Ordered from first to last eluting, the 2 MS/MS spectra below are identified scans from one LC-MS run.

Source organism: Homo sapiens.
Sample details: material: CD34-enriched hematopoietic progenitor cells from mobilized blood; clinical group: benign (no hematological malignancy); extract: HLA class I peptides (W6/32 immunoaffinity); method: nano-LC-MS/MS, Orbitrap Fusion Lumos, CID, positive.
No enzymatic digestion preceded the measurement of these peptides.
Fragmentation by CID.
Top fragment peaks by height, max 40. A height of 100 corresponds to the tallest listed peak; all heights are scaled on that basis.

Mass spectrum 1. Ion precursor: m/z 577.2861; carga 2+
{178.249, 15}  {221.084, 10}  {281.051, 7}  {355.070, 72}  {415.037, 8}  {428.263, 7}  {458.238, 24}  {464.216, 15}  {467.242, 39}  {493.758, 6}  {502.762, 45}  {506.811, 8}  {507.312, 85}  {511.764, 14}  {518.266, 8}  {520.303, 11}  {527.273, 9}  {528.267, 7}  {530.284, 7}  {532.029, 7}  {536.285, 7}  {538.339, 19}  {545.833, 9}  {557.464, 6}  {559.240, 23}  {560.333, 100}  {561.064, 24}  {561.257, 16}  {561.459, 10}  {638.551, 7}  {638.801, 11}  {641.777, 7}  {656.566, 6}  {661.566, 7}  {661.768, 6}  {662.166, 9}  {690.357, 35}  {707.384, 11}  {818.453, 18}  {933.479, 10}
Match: ARLSFDKDAM - 99%
Elemental formula: C49H80N14O16S
Bonds covered: 5 of 9
Protein match: Transaldolase (TALDO1, P37837)
Residues the ladder does not order: A1-S4, F5-D6
Fragment ions: b4 (428.26); b8-18^2 (458.24); y4 (464.22); b8^2 (467.24); b9-18^2 (493.76); b9^2 (502.76); b6 (690.36); b7 (818.45); b8 (933.48)

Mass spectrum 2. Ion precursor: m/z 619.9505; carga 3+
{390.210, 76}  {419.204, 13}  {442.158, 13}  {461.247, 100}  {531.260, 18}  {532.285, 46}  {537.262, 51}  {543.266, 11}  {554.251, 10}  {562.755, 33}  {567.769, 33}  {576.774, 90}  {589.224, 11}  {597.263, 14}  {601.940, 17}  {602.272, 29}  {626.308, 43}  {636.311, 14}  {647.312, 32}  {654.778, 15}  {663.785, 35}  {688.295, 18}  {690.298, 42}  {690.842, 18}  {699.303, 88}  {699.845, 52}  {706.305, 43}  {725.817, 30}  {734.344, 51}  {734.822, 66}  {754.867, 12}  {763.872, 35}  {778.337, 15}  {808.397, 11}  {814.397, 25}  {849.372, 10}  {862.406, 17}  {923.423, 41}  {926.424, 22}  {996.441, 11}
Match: DDTQFVRFDSDAASQR - 99%
Elemental formula: C77H116N24O30
Bonds covered: 13 of 15
Protein match: HLA class I histocompatibility antigen, A alpha chain (HLA-A, P04439)
Residues the ladder does not order: Q15-R16
Fragment ions: y3 (390.21); RFD internal (419.20); b4-18 (442.16); y4 (461.25); y5 (532.29); y14^3 (543.27); b9^2 (562.76); y10-18^2 (567.77); y10^2 (576.77); b5-18 (589.22); b10-18^2 (597.26); y11^2 (626.31); y6 (647.31); b11-18^2 (654.78); b11^2 (663.79); b6-18 (688.30); b12-18^2 (690.30); y12-18^2 (690.84); b12^2 (699.30); y12^2 (699.85); b6 (706.31); b13-18^2 (725.82); y7 (734.34); b13^2 (734.82); y13-18^2 (754.87); y13^2 (763.87); b14^2 (778.34); y14^2 (814.40); y8 (849.37); b7 (862.41); y9 (996.44)